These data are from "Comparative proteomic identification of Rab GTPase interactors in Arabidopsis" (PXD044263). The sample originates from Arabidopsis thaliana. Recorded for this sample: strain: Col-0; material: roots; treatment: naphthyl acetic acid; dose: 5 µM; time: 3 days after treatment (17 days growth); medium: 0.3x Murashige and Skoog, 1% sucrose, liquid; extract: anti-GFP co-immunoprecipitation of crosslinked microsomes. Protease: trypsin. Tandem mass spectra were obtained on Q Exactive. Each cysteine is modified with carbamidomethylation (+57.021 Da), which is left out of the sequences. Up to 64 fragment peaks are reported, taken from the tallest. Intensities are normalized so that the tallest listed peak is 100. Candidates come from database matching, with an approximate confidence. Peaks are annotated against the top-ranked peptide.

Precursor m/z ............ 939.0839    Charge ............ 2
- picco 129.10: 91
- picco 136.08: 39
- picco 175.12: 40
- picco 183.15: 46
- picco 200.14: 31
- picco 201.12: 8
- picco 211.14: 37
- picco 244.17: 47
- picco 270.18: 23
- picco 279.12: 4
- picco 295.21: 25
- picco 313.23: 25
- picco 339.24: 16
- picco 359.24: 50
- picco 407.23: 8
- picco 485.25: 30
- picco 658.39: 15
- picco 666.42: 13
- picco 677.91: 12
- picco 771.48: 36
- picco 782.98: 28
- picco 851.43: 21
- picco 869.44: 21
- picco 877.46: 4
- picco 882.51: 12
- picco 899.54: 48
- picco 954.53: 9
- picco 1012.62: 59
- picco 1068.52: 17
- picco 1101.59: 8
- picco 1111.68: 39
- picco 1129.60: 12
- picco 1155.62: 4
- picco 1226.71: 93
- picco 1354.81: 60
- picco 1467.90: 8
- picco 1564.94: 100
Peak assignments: 175.12 y1+ +R, 359.24 y3+ +LA, 658.39 y6+ +ALD, 771.48 y7+ +L, 899.54 y8+ +Q, 1012.62 y9+ +I, 1111.68 y10+ +V, 1226.71 y11+ +D, 1354.81 y12+ +K, 677.91 y12++, 1467.90 y13+ +I, 1564.94 y14+ +P, 782.98 y14++, 200.14 b2+ +AK, 313.23 b3+ +L, 882.51 y8-NH3+, 295.21 b3-H2O+, 183.15 int(LP-CO), 211.14 int(LP), 339.24 int(KLP), 666.42 int(PIKDVI)
Best candidate: AKLPIKDVIQLALDLAR [99%]
PTMs: none | Elemental formula: C86H153N23O23 | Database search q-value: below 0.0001 | Order not shown by the fragments: A1-K2, A12-D14, L15-A16